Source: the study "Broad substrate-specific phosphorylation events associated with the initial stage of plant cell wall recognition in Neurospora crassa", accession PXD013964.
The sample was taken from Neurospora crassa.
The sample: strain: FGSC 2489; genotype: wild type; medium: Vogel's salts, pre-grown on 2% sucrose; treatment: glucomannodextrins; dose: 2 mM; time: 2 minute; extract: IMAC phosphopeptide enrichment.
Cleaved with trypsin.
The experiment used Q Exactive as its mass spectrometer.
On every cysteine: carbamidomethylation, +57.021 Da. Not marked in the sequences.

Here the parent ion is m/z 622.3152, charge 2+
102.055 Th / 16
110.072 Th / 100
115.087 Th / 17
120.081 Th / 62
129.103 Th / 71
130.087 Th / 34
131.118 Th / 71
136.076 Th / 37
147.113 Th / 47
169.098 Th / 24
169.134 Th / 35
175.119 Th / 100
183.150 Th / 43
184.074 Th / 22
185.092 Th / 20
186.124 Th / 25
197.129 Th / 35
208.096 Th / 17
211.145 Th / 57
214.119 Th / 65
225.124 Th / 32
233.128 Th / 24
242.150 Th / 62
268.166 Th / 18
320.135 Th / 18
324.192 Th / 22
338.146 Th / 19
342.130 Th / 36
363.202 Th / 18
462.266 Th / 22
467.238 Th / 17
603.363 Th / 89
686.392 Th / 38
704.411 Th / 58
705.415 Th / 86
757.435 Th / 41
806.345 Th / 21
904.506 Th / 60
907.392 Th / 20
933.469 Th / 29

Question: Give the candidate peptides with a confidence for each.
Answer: LQFAT[Phospho]PAFLR
Est. probability: 99%
Alternatives: none close

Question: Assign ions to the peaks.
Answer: 120.081 (immonium F), 175.119 (y1), 225.124 (b2-NH3), 242.150 (b2), 603.363 (y5), 686.392 (y6-H3PO4), 757.435 (y7-H3PO4), 904.506 (y8-H3PO4)

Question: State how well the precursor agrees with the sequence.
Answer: The theoretical value, m/z 622.3154, yields a relative error of -0.3 ppm.

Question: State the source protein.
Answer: DNA replication regulator sld2 (drc-4, Q7S438), residues 264 to 273.

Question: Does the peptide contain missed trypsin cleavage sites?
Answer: None.

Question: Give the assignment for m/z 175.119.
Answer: m/z 175.119 is identified as y1, representing the last residue (R), charge 1+.